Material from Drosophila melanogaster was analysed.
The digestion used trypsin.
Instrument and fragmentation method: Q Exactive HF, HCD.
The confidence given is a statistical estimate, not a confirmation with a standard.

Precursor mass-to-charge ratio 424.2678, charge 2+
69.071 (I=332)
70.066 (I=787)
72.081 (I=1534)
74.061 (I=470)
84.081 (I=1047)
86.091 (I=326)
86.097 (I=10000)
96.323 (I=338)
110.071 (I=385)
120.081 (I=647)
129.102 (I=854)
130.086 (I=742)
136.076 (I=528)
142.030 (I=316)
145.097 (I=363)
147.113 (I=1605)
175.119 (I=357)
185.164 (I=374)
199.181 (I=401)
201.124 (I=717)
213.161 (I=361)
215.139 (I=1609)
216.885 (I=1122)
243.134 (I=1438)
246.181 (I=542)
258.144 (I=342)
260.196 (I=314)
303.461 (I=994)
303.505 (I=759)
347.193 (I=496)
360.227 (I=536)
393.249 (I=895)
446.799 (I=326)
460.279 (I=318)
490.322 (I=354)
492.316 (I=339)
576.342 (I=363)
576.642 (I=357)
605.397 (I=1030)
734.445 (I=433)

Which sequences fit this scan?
{"IELVFVK": "confident, 99%"}

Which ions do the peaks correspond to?
147.11 y1; 246.18 y2; 393.25 y3; 492.32 y4; 605.40 y5; 734.45 y6; 243.13 b2; 129.10 y1-H2O; 130.09 y1-NH3; 215.14 a2; 185.16 LV-CO internal; 213.16 LV internal; 360.23 LVF internal; 72.08 V immonium; 84.08 K-NH3 immonium; 86.10 L/I immonium; 120.08 F immonium

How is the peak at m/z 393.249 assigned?
The ion y3 accounts for m/z 393.249: the last 3 residues (FVK), charge 1+.

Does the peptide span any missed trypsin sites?
No.

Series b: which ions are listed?
b2.